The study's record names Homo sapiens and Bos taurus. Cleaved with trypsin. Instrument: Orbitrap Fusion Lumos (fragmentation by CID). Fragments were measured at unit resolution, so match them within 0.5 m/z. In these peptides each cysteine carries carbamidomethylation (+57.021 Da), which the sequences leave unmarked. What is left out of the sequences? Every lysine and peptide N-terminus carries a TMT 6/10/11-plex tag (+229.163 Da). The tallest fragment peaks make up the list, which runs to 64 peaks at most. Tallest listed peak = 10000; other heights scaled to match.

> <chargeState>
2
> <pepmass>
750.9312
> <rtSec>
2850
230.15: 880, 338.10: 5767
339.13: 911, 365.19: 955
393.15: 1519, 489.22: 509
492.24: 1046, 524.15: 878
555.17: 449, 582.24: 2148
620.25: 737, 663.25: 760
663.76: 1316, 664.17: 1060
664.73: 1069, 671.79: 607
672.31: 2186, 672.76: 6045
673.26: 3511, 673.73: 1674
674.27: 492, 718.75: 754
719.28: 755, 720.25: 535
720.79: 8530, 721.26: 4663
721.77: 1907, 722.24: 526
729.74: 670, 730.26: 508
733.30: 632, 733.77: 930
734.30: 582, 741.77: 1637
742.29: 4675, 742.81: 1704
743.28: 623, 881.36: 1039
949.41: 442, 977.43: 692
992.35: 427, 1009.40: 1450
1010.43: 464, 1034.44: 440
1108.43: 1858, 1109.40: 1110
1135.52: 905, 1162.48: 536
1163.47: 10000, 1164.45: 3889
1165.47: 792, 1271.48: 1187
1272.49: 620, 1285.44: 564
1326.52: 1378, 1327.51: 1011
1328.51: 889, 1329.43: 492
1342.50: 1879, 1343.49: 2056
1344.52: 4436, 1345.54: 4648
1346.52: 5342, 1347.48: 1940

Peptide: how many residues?
It has 8 residues.

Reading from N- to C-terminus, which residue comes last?
R, that is, arginine.

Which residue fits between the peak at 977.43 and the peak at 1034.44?
gap=57.01; residue=glycine (G); residue mass=57.02

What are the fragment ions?
y2 +YR = 338.10; y4 +GE = 524.15; y5 +K = 881.36; y6 +Q = 1009.40; y7 +V = 1108.43; b1 +Y = 393.15; b2 +V = 492.24; b3 +Q = 620.25; b4 +K = 977.43; b4++ = 489.22; b5 +G = 1034.44; b6 +E = 1163.47; b6++ = 582.24; b7 +Y = 1326.52; b7++ = 663.76; y6-NH3 = 992.35; a1 = 365.19; a4 = 949.41; a6 = 1135.52; prec-H2O++ = 741.77; y6 13C = 1010.43; y7 13C = 1109.40; b6 13C = 1164.45; b7 13C = 1327.51

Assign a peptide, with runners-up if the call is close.
1. YVQKGEYR (99%)

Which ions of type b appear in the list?
b1, b2, b3, b4, b5, b6 and b7.

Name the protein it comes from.
CD44 antigen (CD44, P16070, Homo sapiens), residues 155 to 162.

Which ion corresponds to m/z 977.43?
The peak at m/z 977.43 comes from b4, that is, the first 4 residues (YVQK), charge 1+.